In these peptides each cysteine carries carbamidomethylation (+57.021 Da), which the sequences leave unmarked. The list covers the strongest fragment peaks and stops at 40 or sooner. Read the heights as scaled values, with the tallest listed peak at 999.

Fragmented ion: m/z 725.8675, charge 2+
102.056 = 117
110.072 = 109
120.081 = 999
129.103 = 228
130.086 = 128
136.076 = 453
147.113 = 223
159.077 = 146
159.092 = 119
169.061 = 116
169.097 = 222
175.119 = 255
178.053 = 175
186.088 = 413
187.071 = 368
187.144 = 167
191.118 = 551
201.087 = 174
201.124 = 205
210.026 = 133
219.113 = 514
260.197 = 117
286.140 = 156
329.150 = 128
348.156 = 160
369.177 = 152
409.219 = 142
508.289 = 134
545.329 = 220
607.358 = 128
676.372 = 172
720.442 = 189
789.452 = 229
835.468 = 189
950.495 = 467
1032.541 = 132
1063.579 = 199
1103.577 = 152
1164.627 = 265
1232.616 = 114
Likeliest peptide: FAEANELMGDIIK (0.99)
Mods: none
Formula: C64H103N15O21S
Calculated monoisotopic mass: 1449.7174 Da
Backbone bonds with an ion: 8 of 12
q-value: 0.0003
Measured neutral mass: 1449.720 Da
Peak assignments: 102.056 imm(E), 120.081 imm(F), 129.103 y(1)-H2O, 130.086 y(1)-NH3, 147.113 y(1), 186.088 internal AN, 191.118 a(2), 201.087 internal AE, 219.113 b(2), 260.197 y(2), 286.140 internal GDI, 348.156 b(3), 545.329 y(5), 676.372 y(6), 789.452 y(7), 1032.541 y(9), 1103.577 y(10), 1232.616 y(11)

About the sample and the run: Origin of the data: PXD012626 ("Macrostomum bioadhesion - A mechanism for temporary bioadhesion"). The sample is from Macrostomum lignano. Recorded for this sample: strain: DV1; material: tail tissue; extract: deglycosylated. The protein sample was treated with trypsin for digestion. Run on Q Exactive, fragmented with HCD.